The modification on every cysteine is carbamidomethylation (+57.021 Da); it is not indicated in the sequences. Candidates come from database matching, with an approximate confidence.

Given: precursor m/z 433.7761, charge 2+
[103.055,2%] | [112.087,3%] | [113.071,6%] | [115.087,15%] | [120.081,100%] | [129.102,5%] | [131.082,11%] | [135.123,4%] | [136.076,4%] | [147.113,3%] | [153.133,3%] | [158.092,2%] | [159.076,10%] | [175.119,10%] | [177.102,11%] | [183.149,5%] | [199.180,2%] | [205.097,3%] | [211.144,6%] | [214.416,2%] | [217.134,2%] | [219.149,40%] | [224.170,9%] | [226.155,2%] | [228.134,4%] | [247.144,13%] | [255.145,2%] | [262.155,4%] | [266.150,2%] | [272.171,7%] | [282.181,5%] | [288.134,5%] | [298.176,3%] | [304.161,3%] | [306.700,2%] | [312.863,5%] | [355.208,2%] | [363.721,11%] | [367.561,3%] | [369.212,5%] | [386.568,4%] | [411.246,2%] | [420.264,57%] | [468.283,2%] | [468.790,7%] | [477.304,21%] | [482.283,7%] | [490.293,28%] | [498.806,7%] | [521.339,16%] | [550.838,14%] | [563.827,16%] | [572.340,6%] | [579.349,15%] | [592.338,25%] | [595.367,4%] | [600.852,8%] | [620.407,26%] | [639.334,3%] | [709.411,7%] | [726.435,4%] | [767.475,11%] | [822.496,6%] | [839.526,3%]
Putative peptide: VFVSPLAK(+6) (secure)
Chemical formula: C36[13C]6H69N9O10; Error: +0.9 ppm; Intensity explained: 37%; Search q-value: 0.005; From protein: Dihydrolipoyllysine-residue acetyltransferase component of pyruvate dehydrogenase complex, mitochondrial (Dlat, Q8BMF4); Species: Mus musculus; Order taken from the database: S4-L6
Peaks accounted for: 120.081 = F immonium, 135.123 = y1-H2O, 153.133 = y1, 219.149 = a2, 224.170 = y2, 247.144 = b2, 282.181 = int PLA, 298.176 = int SPL, 369.212 = int SPLA, 521.339 = y5, 620.407 = y6, 767.475 = y7

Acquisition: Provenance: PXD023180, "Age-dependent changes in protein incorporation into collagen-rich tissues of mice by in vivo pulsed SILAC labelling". The sample was taken from Mus musculus. Male mice were fed a heavy-lysine SILAC diet for 3-week pulses at different ages (weaning to 7 weeks, with or without a 3-week light chase; 12–15 weeks; 42–45 weeks). The study measured new protein incorporation into cartilage, bone, skin and plasma to follow proteome turnover during skeletal growth and ageing. The sample: treatment: pulsed SILAC heavy lysine diet. Digest: trypsin. Ion dissociation was performed by HCD.